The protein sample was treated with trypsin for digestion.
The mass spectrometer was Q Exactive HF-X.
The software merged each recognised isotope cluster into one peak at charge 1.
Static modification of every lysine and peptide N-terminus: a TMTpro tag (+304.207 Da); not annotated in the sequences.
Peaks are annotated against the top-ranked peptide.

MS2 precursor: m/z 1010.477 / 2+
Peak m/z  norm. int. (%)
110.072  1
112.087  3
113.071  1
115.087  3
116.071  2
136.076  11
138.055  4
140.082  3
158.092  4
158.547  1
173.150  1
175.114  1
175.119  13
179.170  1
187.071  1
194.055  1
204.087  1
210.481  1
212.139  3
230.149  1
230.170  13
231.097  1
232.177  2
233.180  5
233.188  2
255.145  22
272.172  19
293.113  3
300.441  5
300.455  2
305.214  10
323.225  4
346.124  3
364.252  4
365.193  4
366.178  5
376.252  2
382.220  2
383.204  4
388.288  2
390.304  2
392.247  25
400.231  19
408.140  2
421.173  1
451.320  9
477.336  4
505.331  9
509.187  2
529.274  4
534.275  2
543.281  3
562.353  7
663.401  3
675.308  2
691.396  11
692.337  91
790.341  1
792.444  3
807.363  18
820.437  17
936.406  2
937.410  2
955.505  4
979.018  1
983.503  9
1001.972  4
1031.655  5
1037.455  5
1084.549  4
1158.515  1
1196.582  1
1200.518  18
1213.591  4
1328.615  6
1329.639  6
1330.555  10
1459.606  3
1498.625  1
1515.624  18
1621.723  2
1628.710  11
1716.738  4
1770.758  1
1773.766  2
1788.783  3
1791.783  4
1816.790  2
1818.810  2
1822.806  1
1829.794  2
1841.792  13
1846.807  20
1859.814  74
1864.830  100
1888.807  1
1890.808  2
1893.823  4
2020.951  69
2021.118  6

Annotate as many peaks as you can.
175.119,y1
272.172,y2
400.231,y3
529.274,y4
692.337,y5
807.363,y6
936.406,y7
1037.455,y8
1200.518,y9
1515.624,y12
1628.710,y13
392.247,b1
505.331,b2
562.353,b3
691.396,b4
820.437,b5
983.503,b6
1084.549,b7
1213.591,b8
1328.615,b9
158.092,y1-NH3
255.145,y2-NH3
382.220,y3-H2O
383.204,y3-NH3
675.308,y5-NH3
790.341,y6-NH3
364.252,a1
477.336,a2
663.401,a4
792.444,a5
955.505,a6
1001.972,parent-NH3(2+)
187.071,int. GE
231.097,int. TE
293.113,int. EY
346.124,int. TED
408.140,int. EDY
421.173,int. YEQ
509.187,int. YTED
112.087,immonium R-NH3
136.076,immonium Y
305.214,whole tag
937.410,y7 13C

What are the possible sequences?
1. SLGEEYTEDYEQPR (prob. 99%)

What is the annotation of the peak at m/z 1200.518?
mz=1200.518; ion=y9; description=the last 9 residues (YTEDYEQPR), charge 1+

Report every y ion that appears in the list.
y1, y2, y3, y4, y5, y6, y7, y8, y9, y12 and y13.

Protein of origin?
Nebulin-related-anchoring protein (NRAP, Q86VF7), residues 152 to 165.

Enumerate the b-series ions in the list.
b1, b2, b3, b4, b5, b6, b7, b8 and b9.